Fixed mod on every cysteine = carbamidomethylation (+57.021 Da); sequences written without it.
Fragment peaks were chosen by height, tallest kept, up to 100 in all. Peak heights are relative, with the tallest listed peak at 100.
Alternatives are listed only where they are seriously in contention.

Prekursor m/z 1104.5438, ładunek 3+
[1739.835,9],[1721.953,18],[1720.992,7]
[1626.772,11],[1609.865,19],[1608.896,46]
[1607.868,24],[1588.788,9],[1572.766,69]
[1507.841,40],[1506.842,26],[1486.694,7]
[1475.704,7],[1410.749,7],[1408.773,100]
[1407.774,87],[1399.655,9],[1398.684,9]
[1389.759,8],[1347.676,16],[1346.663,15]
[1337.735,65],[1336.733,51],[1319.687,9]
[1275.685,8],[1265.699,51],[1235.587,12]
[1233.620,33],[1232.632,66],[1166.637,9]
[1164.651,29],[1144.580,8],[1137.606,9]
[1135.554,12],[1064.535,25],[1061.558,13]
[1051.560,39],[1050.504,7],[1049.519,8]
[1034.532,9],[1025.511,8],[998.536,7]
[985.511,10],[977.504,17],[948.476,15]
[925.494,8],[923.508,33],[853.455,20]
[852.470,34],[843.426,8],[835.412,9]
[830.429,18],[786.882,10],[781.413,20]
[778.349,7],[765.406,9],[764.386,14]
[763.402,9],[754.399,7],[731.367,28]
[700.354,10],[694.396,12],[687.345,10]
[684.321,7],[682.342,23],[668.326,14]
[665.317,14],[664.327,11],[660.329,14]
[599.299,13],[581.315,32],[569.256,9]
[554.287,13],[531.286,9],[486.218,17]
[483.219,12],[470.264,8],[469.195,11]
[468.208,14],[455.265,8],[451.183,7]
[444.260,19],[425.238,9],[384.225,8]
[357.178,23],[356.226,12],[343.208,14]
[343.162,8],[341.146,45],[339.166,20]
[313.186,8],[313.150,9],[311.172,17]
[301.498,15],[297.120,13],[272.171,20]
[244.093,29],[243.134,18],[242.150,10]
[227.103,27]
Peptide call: AGIAAAEYSAKSDYVELPENPASFVAEQVER - 99%
PTMs: none | Theoretical neutral mass: 3310.5994 Da | Mass error: +3.1 ppm | Share of listed intensity explained: 28% | Bonds covered: 17 of 30 | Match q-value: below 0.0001 | Measured neutral mass: 3310.610 Da | Residues whose order the peaks leave open: A1-I3, E7-D13, Y14-E16, Q28-R31
Peak identities: 242.150 -> b3; 313.186 -> b4; 341.146 -> int. PEN; 343.162 -> int. AAAE; 356.226 -> a5; 357.178 -> y6-H2O²⁺; 384.225 -> b5; 451.183 -> int. AEYS; 455.265 -> b6; 486.218 -> int. EQVE; 531.286 -> y4; 660.329 -> y5; 665.317 -> y12-NH3²⁺; 731.367 -> y6; 786.882 -> y14²⁺; 830.429 -> y7; 843.426 -> y15²⁺; 948.476 -> y17-H2O²⁺; 977.504 -> y8; 1064.535 -> y9; 1135.554 -> y10; 1232.632 -> y11; 1235.587 -> b13; 1346.663 -> y12; 1347.676 -> y12 iso1; 1475.704 -> y13; 1572.766 -> y14; 1626.772 -> b16; 1739.835 -> b17

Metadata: The analysed material came from Streptomyces peucetius subsp. caesius. The sample was digested using trypsin. Instrument: Q Exactive HF; fragmentation: HCD.